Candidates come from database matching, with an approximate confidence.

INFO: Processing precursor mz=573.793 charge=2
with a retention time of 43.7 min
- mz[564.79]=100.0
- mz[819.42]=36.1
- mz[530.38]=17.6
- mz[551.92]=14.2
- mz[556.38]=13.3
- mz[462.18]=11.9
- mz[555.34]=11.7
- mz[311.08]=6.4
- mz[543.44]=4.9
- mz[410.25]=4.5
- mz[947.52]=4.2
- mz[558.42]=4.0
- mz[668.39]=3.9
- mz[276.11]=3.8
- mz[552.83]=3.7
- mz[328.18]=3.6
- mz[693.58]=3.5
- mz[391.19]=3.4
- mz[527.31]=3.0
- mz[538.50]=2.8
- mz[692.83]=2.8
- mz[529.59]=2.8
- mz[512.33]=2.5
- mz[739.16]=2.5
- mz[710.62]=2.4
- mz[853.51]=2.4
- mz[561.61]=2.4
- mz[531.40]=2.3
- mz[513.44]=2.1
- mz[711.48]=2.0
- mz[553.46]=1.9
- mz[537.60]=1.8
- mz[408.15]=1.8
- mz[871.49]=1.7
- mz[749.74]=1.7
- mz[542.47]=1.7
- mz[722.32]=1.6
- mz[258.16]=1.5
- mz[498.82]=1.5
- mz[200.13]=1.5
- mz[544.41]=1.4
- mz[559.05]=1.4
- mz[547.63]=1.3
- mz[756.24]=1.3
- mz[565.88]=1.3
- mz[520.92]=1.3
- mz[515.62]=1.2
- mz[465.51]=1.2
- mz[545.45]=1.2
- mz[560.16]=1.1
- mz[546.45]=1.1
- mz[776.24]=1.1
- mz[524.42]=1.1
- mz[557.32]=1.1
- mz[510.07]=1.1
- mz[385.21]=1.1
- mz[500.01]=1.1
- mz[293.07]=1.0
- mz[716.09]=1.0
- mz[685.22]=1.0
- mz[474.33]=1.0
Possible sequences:
* QAQPFLADEK	99%
Mods: none | Formula: C51H79N13O17 | Theoretical neutral mass: 1145.5717 Da | Intensity explained: 60% | Cleavages seen: 5 of 9 | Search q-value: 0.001 | Species: Bacillus subtilis | Precursor neutral mass: 1145.571 Da | Order not shown by the fragments: Q1-A2, P4-L6, E9-K10
Identified fragments:
- mz[564.79]=100.0 = parent-18^2
- mz[819.42]=36.1 = y7
- mz[530.38]=17.6 = n/a
- mz[551.92]=14.2 = n/a
- mz[556.38]=13.3 = n/a
- mz[462.18]=11.9 = y4
- mz[555.34]=11.7 = b5-17
- mz[311.08]=6.4 = b3-17
- mz[543.44]=4.9 = n/a
- mz[410.25]=4.5 = y7^2
- mz[947.52]=4.2 = y8
- mz[558.42]=4.0 = n/a
- mz[668.39]=3.9 = b6-17
- mz[276.11]=3.8 = y2
- mz[552.83]=3.7 = n/a
- mz[328.18]=3.6 = b3
- mz[693.58]=3.5 = n/a
- mz[391.19]=3.4 = y3
- mz[527.31]=3.0 = n/a
- mz[538.50]=2.8 = n/a
- mz[692.83]=2.8 = n/a
- mz[529.59]=2.8 = n/a
- mz[512.33]=2.5 = n/a
- mz[739.16]=2.5 = n/a
- mz[710.62]=2.4 = n/a
- mz[853.51]=2.4 = b8-18
- mz[561.61]=2.4 = n/a
- mz[531.40]=2.3 = n/a
- mz[513.44]=2.1 = n/a
- mz[711.48]=2.0 = n/a
- mz[553.46]=1.9 = n/a
- mz[537.60]=1.8 = n/a
- mz[408.15]=1.8 = n/a
- mz[871.49]=1.7 = n/a
- mz[749.74]=1.7 = n/a
- mz[542.47]=1.7 = n/a
- mz[722.32]=1.6 = n/a
- mz[258.16]=1.5 = n/a
- mz[498.82]=1.5 = n/a
- mz[200.13]=1.5 = n/a
- mz[544.41]=1.4 = n/a
- mz[559.05]=1.4 = n/a
- mz[547.63]=1.3 = n/a
- mz[756.24]=1.3 = n/a
- mz[565.88]=1.3 = n/a
- mz[520.92]=1.3 = n/a
- mz[515.62]=1.2 = n/a
- mz[465.51]=1.2 = n/a
- mz[545.45]=1.2 = n/a
- mz[560.16]=1.1 = n/a
- mz[546.45]=1.1 = n/a
- mz[776.24]=1.1 = n/a
- mz[524.42]=1.1 = n/a
- mz[557.32]=1.1 = n/a
- mz[510.07]=1.1 = n/a
- mz[385.21]=1.1 = n/a
- mz[500.01]=1.1 = n/a
- mz[293.07]=1.0 = n/a
- mz[716.09]=1.0 = n/a
- mz[685.22]=1.0 = n/a
- mz[474.33]=1.0 = n/a

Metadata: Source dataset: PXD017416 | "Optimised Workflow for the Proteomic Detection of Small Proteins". The sample was taken from Bacillus subtilis subsp. subtilis str. 168. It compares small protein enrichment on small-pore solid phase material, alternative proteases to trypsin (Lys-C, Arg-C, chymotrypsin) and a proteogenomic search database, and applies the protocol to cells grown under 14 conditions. Sample conditions: strain: 168 trp+; material: cells; extract: Lys-C digest; method: LTQ Orbitrap Elite, CID. Enzyme used for proteolysis: trypsin. Fragmentation was carried out by CID. Fragments were measured at unit resolution, so match them within 0.5 m/z.